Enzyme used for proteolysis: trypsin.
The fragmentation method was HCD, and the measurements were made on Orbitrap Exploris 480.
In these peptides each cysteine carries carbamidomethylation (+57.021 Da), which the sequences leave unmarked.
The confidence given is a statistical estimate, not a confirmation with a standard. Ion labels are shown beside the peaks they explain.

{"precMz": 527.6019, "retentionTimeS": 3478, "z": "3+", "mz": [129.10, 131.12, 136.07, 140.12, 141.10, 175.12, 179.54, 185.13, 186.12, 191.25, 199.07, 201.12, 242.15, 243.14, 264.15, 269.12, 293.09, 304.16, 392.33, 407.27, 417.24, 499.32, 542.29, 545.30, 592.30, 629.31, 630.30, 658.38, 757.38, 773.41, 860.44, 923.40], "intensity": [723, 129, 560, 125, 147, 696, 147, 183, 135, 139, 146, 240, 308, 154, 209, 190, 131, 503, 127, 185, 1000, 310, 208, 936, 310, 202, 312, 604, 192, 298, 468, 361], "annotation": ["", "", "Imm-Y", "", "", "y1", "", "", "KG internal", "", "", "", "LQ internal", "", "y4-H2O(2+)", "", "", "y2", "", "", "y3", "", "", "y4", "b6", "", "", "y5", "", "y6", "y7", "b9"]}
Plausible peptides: {"YKGTAAESDLQLER": "secure"}
Mods: none; Molecular formula: C67H109N19O25; Mass error: -0.2 ppm; Bond coverage: 8 of 13; Measured neutral mass: 1579.784 Da; Order not shown by the fragments: Y1-A6